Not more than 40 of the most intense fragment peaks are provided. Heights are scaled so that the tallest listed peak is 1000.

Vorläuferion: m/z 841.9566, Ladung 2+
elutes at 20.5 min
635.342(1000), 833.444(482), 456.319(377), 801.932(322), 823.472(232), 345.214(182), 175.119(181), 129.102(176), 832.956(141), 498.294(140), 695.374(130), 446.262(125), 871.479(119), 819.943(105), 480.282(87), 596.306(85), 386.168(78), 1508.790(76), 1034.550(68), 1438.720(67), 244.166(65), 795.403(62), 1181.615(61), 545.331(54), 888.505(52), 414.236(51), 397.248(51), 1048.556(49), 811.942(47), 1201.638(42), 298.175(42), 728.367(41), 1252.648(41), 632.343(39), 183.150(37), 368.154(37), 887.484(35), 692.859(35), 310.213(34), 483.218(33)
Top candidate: KVADAFYPRPVTYR
Estimated confidence: confident
Mods: none; Monoisotopic mass: 1681.8940 Da; Precursor mass error: +2.7 ppm; Intensity explained: 32%; Protein match: Phosphoenolpyruvate synthase (ppsA, Q6LY97); Residues: 525-538; Protein's organism: Methanococcus maripaludis
What each peak is:
175.12	y1
888.51	y7
692.86	y11^2+
728.37	y12^2+
414.24	b4
632.34	b6
795.40	b7
1048.56	b9
1508.79	b13
871.48	y7-NH3
1034.55	y8-NH3
1181.62	y9-NH3
1252.65	y10-NH3
1438.72	y12-NH3
832.96	parent-H2O^2+
833.44	parent-NH3^2+
298.18	internal PVT

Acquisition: Species listed for the study: Nitratidesulfovibrio vulgaris str. Hildenborough and Methanococcus maripaludis S2. Sample conditions: treatment: monoculture; material: whole cells; medium: CCMA medium, anaerobic, 37 °C; time: stationary phase. Proteins were proteolysed with trypsin. Instrument: Orbitrap Exploris 480, HCD.